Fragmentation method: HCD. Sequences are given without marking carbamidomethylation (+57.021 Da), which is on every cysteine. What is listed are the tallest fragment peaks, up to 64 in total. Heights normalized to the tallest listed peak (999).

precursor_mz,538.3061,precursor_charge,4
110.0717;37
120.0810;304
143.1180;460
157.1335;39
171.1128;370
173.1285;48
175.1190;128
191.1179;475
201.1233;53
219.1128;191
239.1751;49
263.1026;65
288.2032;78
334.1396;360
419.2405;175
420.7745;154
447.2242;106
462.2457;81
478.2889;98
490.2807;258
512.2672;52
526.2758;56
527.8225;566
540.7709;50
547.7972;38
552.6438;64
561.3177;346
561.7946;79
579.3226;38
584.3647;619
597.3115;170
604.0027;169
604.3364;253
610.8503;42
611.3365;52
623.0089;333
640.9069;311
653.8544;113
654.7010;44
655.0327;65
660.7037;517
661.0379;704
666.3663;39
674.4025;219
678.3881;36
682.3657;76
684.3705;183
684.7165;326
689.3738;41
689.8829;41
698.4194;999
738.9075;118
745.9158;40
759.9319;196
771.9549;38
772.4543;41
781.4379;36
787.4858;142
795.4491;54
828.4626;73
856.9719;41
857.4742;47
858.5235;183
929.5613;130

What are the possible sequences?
{"VALGPGHGLQGPHAALLAAMLR": "99%"}

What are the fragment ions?
110.0717 -> imm(H), 143.1180 -> a2, 171.1128 -> b2, 175.1190 -> y1, 288.2032 -> y2, 419.2405 -> y3, 462.2457 -> internal PGHGL, 490.2807 -> y4, 552.6438 -> y16^3, 561.3177 -> y5, 604.0027 -> y18^3, 604.3364 -> y18^3+i, 610.8503 -> y12^2, 623.0089 -> y19^3, 660.7037 -> y20^3, 661.0379 -> y20^3+i, 666.3663 -> y13-NH3^2, 674.4025 -> y6, 682.3657 -> b15^2, 689.3738 -> b8, 738.9075 -> b16^2, 759.9319 -> y15^2, 787.4858 -> y7, 795.4491 -> b17^2, 828.4626 -> y16^2, 856.9719 -> y17^2, 857.4742 -> b19-H2O^2, 858.5235 -> y8, 929.5613 -> y9

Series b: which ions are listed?
b2, b8, b15, b16 and b17.

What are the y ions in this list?
y1, y2, y3, y4, y5, y6, y7, y8, y9, y12, y15, y16, y17, y18, y19 and y20.

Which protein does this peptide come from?
Polyamine deacetylase HDAC10 (HDAC10, Q969S8), residues 577 to 598.

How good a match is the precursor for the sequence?
The m/z should be 538.3058 in theory, so the error is +0.5 ppm.